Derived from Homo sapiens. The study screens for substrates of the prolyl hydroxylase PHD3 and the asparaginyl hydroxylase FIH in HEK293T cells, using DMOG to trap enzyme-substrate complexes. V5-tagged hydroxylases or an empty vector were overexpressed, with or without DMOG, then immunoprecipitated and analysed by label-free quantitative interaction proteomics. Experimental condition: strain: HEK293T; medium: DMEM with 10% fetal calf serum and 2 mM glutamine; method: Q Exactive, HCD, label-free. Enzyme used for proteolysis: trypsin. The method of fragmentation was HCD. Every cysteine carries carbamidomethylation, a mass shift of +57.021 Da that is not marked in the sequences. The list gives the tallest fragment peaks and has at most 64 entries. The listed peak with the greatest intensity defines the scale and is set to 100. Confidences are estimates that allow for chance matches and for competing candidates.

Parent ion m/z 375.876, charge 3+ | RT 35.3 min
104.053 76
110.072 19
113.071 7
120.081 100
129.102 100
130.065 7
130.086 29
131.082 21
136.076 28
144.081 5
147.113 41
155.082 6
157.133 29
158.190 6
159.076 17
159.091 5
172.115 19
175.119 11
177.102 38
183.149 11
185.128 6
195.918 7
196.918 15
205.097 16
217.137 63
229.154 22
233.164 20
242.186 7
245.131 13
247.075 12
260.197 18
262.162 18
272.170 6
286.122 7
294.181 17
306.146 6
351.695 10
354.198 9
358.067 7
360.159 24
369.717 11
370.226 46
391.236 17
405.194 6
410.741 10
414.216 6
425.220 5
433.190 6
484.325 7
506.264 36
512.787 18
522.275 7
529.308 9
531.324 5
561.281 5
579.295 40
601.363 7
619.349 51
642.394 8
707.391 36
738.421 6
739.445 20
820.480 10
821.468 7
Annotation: {"147.113": "y1", "294.181": "y2", "425.220": "y3", "522.275": "y4", "579.295": "y5", "707.391": "y6", "354.198": "y6^2", "820.480": "y7", "410.741": "y7^2", "512.787": "y9^2", "159.076": "b2", "306.146": "b3", "129.102": "y1-H2O", "130.086": "y1-NH3", "529.308": "b5-H2O", "131.082": "a2", "286.122": "int GPM", "414.216": "int KGPM", "433.190": "int GPMF", "104.053": "imm M", "120.081": "imm F"}
Assignment: TGFIKGPMFK [secure]
Modifications: none
Share of listed intensity explained: 45%
Backbone bonds with an ion: 9 of 9
Protein match: Histone-lysine N-methyltransferase SETD2 (SETD2, Q9BYW2)
Taxon: Homo sapiens
Stretches of unproven order: none